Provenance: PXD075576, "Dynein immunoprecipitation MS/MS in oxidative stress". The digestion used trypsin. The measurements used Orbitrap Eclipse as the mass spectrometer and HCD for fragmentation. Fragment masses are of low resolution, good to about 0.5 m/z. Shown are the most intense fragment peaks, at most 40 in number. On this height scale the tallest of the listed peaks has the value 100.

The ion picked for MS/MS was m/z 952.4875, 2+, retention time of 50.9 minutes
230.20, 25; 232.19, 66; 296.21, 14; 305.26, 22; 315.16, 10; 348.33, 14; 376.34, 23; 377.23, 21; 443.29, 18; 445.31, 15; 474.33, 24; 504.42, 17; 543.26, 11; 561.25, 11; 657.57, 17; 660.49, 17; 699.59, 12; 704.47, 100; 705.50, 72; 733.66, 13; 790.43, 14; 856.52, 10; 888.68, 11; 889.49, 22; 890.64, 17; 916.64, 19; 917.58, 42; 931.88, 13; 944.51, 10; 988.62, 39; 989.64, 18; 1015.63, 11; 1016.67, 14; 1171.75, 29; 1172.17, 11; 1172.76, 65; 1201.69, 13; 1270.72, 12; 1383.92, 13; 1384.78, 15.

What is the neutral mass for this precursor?
Multiplying (m/z − 1.00728) by 2 gives a neutral mass of 1902.960 Da.

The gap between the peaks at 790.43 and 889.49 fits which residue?
The gap amounts to 99.06; the matching residue is valine (V) at residue mass 99.07.

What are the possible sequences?
[TMTpro]-AQGGDGVVPDTELEGR
Assignment confidence: almost certain, 99%

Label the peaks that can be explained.
y2 (232.19), a1 (348.33), b1 (376.34), y4 (474.33), b2 (504.42), y6 (704.47), b6 (790.43), b7 (889.49), y8 (916.64), b8 (988.62), b8 13C (989.64), y9 (1015.63), y11 (1171.75)

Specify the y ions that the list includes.
y2, y4, y6, y8, y9 and y11.